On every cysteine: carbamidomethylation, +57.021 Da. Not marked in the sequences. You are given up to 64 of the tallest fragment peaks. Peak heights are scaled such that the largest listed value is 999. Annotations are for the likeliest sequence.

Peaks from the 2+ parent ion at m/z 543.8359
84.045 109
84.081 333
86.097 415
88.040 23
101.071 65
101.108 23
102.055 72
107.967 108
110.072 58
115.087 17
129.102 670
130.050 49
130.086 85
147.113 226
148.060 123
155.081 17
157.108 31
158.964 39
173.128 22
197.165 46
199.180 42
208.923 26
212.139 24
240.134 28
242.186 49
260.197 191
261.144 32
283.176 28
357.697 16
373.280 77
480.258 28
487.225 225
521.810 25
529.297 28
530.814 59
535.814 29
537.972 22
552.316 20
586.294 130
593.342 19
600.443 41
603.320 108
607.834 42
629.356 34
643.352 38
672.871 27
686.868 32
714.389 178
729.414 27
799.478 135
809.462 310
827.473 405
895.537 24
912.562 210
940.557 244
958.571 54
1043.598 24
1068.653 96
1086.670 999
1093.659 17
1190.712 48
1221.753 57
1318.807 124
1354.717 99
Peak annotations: imm. K-NH3 84.081, imm. L/I 86.097, imm. D 88.040, imm. K 101.108, y1-H2O 129.102, y1-NH3 130.086, y1 147.113, y2-H2O 242.186, y2 260.197, b7++ 357.697, y3 373.280, b5 487.225, b6 586.294, y5 600.443, b7 714.389, a8 799.478, b8-H2O 809.462, b8 827.473, a9 912.562, b9 940.557
Best hit: RGTGDVKLLK (confidence 99%)
Modified residues: none
Calculated mass: 1085.6557 Da
Error: +1.4 ppm
Share of listed intensity explained: 57%
Taxon: Homo sapiens
Precursor neutral mass: 1085.657 Da
Order not shown by the fragments: R1-D5

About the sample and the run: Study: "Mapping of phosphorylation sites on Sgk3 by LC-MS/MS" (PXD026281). The sample analysed here came from Homo sapiens. The sample: strain: HEK 293T cells (expression host); material: purified recombinant Sgk3 protein; extract: GluC digest. Digestion of the proteins employed Glu-C. Data acquired on Q Exactive. Processing: isotope clusters collapsed and converted to charge 1; other peaks left as measured.